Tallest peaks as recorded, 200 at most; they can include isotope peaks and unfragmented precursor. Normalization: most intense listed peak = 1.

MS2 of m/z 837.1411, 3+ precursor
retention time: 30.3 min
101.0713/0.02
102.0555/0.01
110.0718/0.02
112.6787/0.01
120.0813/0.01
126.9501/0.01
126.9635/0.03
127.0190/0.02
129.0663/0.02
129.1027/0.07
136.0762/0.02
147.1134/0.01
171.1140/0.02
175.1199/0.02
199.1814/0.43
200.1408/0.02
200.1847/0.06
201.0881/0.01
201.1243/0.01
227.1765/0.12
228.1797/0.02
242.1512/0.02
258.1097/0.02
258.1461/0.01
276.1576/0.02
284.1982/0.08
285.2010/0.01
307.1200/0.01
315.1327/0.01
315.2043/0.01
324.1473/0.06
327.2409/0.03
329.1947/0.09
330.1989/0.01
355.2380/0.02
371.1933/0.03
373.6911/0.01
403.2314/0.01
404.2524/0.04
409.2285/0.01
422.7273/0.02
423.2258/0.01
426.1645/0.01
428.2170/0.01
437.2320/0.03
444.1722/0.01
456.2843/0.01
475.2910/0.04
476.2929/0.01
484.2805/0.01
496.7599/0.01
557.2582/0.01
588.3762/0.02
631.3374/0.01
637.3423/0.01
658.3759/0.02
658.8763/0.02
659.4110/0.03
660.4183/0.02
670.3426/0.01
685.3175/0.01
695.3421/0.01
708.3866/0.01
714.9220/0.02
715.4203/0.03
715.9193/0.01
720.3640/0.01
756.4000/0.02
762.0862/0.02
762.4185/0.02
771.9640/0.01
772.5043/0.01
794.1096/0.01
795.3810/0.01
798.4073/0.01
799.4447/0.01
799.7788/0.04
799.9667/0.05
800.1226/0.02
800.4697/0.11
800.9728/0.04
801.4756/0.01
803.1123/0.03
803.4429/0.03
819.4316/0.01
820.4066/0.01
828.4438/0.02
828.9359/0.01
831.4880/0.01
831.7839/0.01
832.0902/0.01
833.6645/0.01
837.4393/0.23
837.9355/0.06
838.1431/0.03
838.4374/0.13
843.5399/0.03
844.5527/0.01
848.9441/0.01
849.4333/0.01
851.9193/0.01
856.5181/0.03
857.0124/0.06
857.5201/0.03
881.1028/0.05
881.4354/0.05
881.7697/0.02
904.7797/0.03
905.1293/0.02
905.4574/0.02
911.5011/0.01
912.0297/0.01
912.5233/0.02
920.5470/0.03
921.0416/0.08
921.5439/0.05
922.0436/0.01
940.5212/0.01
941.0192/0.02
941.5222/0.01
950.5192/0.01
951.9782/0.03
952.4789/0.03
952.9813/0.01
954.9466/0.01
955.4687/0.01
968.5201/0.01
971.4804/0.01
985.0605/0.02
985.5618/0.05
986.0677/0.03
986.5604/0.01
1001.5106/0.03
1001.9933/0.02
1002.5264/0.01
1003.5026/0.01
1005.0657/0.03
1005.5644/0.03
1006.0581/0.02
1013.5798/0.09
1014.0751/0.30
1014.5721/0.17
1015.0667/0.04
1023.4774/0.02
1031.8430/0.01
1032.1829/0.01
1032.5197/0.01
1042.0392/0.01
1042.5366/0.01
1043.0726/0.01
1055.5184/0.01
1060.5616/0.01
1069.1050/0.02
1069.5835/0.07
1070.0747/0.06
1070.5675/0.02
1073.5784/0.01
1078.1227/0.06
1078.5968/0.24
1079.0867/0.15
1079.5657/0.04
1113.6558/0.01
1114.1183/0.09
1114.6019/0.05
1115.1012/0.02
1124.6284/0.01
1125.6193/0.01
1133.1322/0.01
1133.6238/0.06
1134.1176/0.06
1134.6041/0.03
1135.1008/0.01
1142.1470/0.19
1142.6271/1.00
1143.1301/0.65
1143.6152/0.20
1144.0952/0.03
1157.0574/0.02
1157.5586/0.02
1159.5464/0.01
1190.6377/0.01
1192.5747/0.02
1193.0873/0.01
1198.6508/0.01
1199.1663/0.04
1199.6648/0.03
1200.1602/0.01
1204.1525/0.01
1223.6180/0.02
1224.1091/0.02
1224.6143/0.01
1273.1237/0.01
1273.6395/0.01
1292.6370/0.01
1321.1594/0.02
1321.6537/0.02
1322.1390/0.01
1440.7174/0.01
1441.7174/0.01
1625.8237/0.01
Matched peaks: 147.1134 -> y1, 276.1576 -> y2, 404.2524 -> y3, 475.2910 -> y4, 588.3762 -> y5, 659.4110 -> y6, 772.5043 -> y7, 843.5399 -> y8, 658.3759 -> y12²⁺, 714.9220 -> y13²⁺, 799.9667 -> y15²⁺, 856.5181 -> y16²⁺, 920.5470 -> y17²⁺, 985.0605 -> y18²⁺, 1013.5798 -> y19²⁺, 1142.1470 -> y22²⁺, 1198.6508 -> y23²⁺, 799.4447 -> y23³⁺, 227.1765 -> b2, 284.1982 -> b3, 355.2380 -> b4, 484.2805 -> b5, 670.3426 -> b7, 798.4073 -> b8, 911.5011 -> b9, 968.5201 -> b10, 129.1027 -> y1-H2O, 258.1461 -> y2-H2O, 912.0297 -> y17-NH3²⁺, 1005.0657 -> y19-NH3²⁺, 1069.1050 -> y20-H2O²⁺, 1069.5835 -> y20-NH3²⁺, 1133.1322 -> y22-H2O²⁺, 1133.6238 -> y22-NH3²⁺, 950.5192 -> b10-H2O, 199.1814 -> a2, 327.2409 -> a4, 456.2843 -> a5, 940.5212 -> a10, 242.1512 -> int(IGA), 258.1097 -> int(GAE), 315.1327 -> int(GEQ), 371.1933 -> int(EQL), 428.2170 -> int(GEQL), 101.0713 -> imm. Q, 102.0555 -> imm. E, 200.1847 -> a2 M+1, 228.1797 -> b2 M+1, 285.2010 -> b3 M+1, 476.2929 -> y4 M+1, 658.8763 -> y12²⁺ M+1, 660.4183 -> y6 M+1, 715.4203 -> y13²⁺ M+1, 715.9193 -> y13²⁺ M+2, 857.0124 -> y16²⁺ M+1, 857.5201 -> y16²⁺ M+2, 941.5222 -> a10 M+1, 1005.5644 -> y19-NH3²⁺ M+1, 1006.0581 -> y19-NH3²⁺ M+2, 1134.1176 -> y22-NH3²⁺ M+1
Candidates, best first:
* LIGAEGEQLGIISRNDAIALAKEK 99%
PTMs: none; Calculated mass: 2508.3912 Da; Matched intensity: 28%; Cleavages seen: 20 of 23; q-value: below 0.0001; Protein: Translation initiation factor IF-3 (infC, Q728R6); Location: 23-46; Protein's organism: Nitratidesulfovibrio vulgaris; Residues the ladder does not order: S13-D16
Likely also present: WHITVAPGAVSAIHHEVDATAPEDMRLDPGR/4 at m/z 837.92, with 175.1199 -> y1, 324.1473 -> b2, 329.1947 -> y3, 437.2320 -> b3, 708.3866 -> b6, 1190.6377 -> b12

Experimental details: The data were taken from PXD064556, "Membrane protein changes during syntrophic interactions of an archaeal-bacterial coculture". The study's record names Nitratidesulfovibrio vulgaris str. Hildenborough and Methanococcus maripaludis S2. Enzyme: trypsin. Acquired on Orbitrap Exploris 480 with HCD.